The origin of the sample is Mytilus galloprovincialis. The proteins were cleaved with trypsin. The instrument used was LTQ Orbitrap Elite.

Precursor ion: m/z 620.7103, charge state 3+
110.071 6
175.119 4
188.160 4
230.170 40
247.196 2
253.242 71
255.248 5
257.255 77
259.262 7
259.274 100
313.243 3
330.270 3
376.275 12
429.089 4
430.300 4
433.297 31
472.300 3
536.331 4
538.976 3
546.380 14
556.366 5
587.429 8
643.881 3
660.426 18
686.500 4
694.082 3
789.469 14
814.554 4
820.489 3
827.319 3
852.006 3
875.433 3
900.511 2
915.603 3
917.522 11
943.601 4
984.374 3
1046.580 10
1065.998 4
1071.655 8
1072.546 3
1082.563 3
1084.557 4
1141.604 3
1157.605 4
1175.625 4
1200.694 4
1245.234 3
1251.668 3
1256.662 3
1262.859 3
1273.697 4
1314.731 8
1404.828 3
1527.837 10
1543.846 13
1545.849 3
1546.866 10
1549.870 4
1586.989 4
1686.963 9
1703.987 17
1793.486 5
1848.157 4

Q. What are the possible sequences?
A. {"[TMT6plex]-K[TMT6plex]VQEQENLGK[TMT6plex]": 0.99}

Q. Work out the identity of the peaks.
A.
  230.170 whole tag
  433.297 y2+
  660.426 y4+
  789.469 y5+
  546.380 y3+
  376.275 y1+
  917.522 y6+
  1046.580 y7+
  1071.655 b5+
  587.429 b1+
  1314.731 b7+
  1157.605 y8-NH3+
  814.554 b3+
  1200.694 b6+
  686.500 b2+
  1273.697 y9+
  943.601 b4+
  536.331 b5++
  915.603 a4+
  472.300 b4++
  1256.662 y9-NH3+
  900.511 y6-NH3+

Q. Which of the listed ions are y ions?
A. y1, y2, y3, y4, y5, y6, y7 and y9.

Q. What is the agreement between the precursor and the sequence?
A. The error is +0.3 ppm relative to the theoretical m/z of 620.7101.